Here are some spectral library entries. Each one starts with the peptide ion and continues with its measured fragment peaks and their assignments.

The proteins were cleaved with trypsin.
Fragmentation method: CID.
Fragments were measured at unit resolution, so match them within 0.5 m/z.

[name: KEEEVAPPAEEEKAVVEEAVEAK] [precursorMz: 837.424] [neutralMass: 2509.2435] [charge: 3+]
475.0, 84; 598.2, 75
599.0, 54; 615.2, 58 "b5"
625.2, 55; 641.3, 67
655.4, 126; 656.2, 72
668.2, 60; 670.3, 53
671.4, 63; 679.3, 57
682.3, 56; 686.2, 135 "b6"
687.2, 82; 688.0, 79
689.0, 73; 694.2, 54
695.3, 59; 699.0, 56
706.5, 135; 709.2, 68
710.3, 60; 716.6, 73
729.9, 87; 731.1, 89
732.1, 94; 736.8, 69
746.2, 57; 747.5, 62
750.6, 80; 751.6, 101
763.3, 66; 765.3, 92 "b7-H2O or b21+++"
766.4, 53; 769.9, 123
770.9, 59; 775.2, 105 "y7"
776.4, 54 "y7 isotope"; 777.3, 83
781.3, 128; 782.5, 109
783.4, 124 "b7"; 784.4, 126
786.5, 77; 789.9, 53
792.5, 73; 793.2, 112
794.1, 70; 798.3, 55
801.3, 364; 802.3, 222
803.4, 104; 804.6, 57
806.6, 98; 807.7, 91
810.0, 239 "b15-H2O++"; 811.1, 423
811.9, 85; 815.1, 79
816.1, 67; 817.0, 56
818.1, 58; 819.2, 829 "b15++"
820.1, 1000; 820.9, 426
822.1, 112; 824.3, 56
825.3, 94; 826.0, 79
827.9, 213; 829.0, 107
865.0, 58; 874.3, 126 "y8"
905.0, 59; 912.7, 170
913.5, 418; 914.3, 79
948.6, 199 "y18++"; 949.4, 186
968.4, 344; 969.4, 134
970.4, 71; 973.3, 113 "y9"
974.3, 76 "y9 isotope"; 998.0, 96
999.1, 64; 1006.2, 60
1033.5, 65; 1044.5, 129 "y10"
1046.4, 57; 1062.9, 73
1081.3, 56; 1082.9, 65
1127.2, 116 "y21++"; 1128.0, 71
1147.0, 98 "b21++"; 1191.9, 128 "y22++"
1192.8, 75; 1209.4, 66 "b11"
How sure: 0.99

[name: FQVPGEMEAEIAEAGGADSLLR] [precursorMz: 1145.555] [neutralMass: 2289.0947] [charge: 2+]
454.1, 53 "b4-H2O"; 472.1, 30 "b4"
488.2, 49 "y4"; 615.1, 41
731.3, 38 "y7"; 732.2, 28
744.2, 33; 779.4, 28
788.3, 187 "y8"; 789.3, 103
790.2, 29; 857.2, 41
859.3, 182 "y9"; 860.2, 60 "y9 isotope"
910.5, 25; 918.2, 49 "b8"
929.3, 46; 948.2, 25
949.2, 38; 950.1, 45
958.5, 1000 "y19++"; 959.3, 284
986.4, 62; 988.2, 132 "y10"
989.3, 151 "b9"; 995.8, 45
1000.3, 36; 1002.4, 26
1005.2, 27; 1008.0, 248 "y20++"
1008.7, 63; 1009.5, 30
1019.1, 40; 1023.5, 34
1027.5, 31; 1038.9, 34
1039.9, 32; 1046.6, 25
1056.2, 39; 1057.2, 39
1059.4, 155 "y11"; 1060.4, 81 "y11 isotope"
1061.2, 41; 1067.6, 27
1073.4, 30; 1077.4, 27
1086.2, 38; 1089.2, 38
1090.7, 36; 1093.1, 45
1097.1, 31; 1098.2, 31
1107.1, 49; 1109.6, 55
1111.0, 71; 1113.1, 35
1114.5, 97; 1115.8, 61
1118.5, 57; 1119.4, 52
1121.2, 55; 1122.1, 62
1123.1, 60; 1124.3, 46
1125.6, 30; 1126.8, 87
1127.7, 159; 1128.6, 68
1172.5, 68 "y12"; 1173.5, 42 "y12 isotope"
1203.1, 158; 1204.1, 105
1204.9, 43; 1206.0, 34
1231.3, 81; 1232.5, 28
1286.4, 38; 1301.5, 40 "y13"
1302.4, 59 "b12"; 1303.4, 39 "b12 isotope"
1304.5, 24; 1310.7, 26
1317.8, 29; 1372.5, 60 "y14"
1373.5, 40 "y14 isotope"; 1431.2, 61
1432.3, 53; 1487.0, 25
1502.5, 120 "b14"; 1503.5, 43 "b14 isotope"
1521.6, 139; 1522.5, 134
1523.5, 26; 1559.5, 36 "b15"
1632.5, 47; 1634.4, 26
1687.5, 27 "b17"; 1915.7, 83 "y19"
1916.6, 105 "y19 isotope"; 1917.6, 48
How sure: 0.99